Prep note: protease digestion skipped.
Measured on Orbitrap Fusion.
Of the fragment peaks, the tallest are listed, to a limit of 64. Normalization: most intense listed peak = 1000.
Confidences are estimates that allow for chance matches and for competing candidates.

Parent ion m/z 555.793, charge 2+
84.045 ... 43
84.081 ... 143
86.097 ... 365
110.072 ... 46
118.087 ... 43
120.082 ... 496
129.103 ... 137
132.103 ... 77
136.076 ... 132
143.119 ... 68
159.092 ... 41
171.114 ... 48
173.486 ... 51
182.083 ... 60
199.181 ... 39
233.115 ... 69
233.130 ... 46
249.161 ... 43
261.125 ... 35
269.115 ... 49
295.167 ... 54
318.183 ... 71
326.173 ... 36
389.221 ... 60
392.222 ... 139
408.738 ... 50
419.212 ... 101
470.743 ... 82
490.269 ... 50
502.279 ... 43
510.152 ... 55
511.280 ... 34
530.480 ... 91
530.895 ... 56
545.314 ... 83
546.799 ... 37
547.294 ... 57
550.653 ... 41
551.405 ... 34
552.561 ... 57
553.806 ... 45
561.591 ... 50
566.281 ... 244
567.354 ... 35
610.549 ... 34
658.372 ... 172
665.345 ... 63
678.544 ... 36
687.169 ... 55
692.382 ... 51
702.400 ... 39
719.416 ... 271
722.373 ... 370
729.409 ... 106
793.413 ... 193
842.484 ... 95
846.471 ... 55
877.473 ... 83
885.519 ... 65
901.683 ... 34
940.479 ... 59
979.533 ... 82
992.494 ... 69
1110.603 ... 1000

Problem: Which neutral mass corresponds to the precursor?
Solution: Computed: 1109.571 Da. Method: (m/z − 1.00728) × 2.

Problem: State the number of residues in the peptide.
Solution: Residues: 10.

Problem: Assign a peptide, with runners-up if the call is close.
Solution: GLFAGVFPRM[Oxidation] (firm)

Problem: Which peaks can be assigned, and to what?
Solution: 86.097 (L/I immonium), 120.082 (F immonium), 143.119 (a2), 171.114 (b2), 318.183 (b3), 389.221 (b4), 419.212 (y3), 470.743 (y8++), 502.279 (y4-CH4SO), 545.314 (b6), 566.281 (y4), 658.372 (y6-CH4SO), 665.345 (y5), 692.382 (b7), 722.373 (y6), 729.409 (y7-CH4SO), 793.413 (y7), 940.479 (y8)

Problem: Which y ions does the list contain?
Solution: y3, y4, y5, y6, y7 and y8.

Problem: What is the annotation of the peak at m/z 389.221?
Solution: m/z 389.221 is due to b4, that is, the first 4 residues (GLFA), charge 1+.

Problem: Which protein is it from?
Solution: Mitochondrial S-adenosylmethionine carrier protein (SLC25A26, Q70HW3), residues 236 to 245.

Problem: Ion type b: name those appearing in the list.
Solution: b2, b3, b4, b6 and b7.